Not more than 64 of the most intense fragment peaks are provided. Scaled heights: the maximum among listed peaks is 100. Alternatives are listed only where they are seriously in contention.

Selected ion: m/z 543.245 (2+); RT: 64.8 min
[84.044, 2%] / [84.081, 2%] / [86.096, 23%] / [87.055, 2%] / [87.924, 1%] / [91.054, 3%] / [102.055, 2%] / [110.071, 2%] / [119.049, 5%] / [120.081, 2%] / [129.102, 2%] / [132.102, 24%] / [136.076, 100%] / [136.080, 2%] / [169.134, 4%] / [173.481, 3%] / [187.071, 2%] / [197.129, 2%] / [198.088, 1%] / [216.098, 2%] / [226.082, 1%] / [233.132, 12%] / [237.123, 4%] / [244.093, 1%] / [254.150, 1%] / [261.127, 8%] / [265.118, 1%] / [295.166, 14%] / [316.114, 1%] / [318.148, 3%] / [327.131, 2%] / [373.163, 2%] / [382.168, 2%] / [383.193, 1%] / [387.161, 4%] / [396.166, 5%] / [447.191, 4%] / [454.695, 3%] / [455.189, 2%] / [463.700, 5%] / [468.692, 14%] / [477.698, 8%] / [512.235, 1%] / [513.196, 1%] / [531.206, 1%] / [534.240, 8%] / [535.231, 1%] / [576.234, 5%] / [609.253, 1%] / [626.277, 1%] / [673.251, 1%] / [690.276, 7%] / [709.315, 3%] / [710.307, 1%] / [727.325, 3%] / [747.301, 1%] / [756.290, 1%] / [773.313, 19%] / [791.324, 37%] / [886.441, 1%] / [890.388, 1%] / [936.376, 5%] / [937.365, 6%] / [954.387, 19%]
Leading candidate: M[+15.9949]LGEENTYL (confidence 99%)
Elemental formula: C46H72N10O18S; Calculated mass: 1084.4747 Da; Matched intensity: 79%; Bond coverage: 7 of 8; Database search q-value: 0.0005; Precursor neutral mass: 1084.475 Da
Peaks accounted for: 84.044 -> E-H2O immonium | 86.096 -> L/I immonium | 87.055 -> N immonium | 102.055 -> E immonium | 132.102 -> y1 | 136.076 -> Y immonium | 187.071 -> GE internal | 197.129 -> b2-CH4SO | 198.088 -> NT-H2O internal | 216.098 -> NT internal | 226.082 -> EN-H2O internal | 233.132 -> a2 | 237.123 -> TY-CO internal | 244.093 -> EN internal | 254.150 -> b3-CH4SO | 261.127 -> b2 | 265.118 -> TY internal | 295.166 -> y2 | 316.114 -> GEE internal | 318.148 -> b3 | 383.193 -> b4-CH4SO | 447.191 -> b4 | 512.235 -> b5-CH4SO | 534.240 -> parent-H2O^2 | 576.234 -> b5 | 626.277 -> b6-CH4SO | 673.251 -> b6-NH3 | 690.276 -> b6 | 727.325 -> b7-CH4SO | 773.313 -> b7-H2O | 791.324 -> b7 | 890.388 -> b8-CH4SO | 936.376 -> b8-H2O | 937.365 -> b8-NH3 | 954.387 -> b8

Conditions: In terms of species, the sample is from Homo sapiens. Recorded for this sample: run type: fraction series; strain: SK-N-MC expressing HLA-A*02:01; material: cells; health: Ewing sarcoma; treatment: interferon gamma; dose: 100 IU/mL; time: 24 h; extract: HLA class I peptides (bb7.2 immunoprecipitation); fraction: 10. Was there a digestion step? No, the peptides were measured without protease treatment. Mass spectrometer Orbitrap Fusion, fragmentation HCD.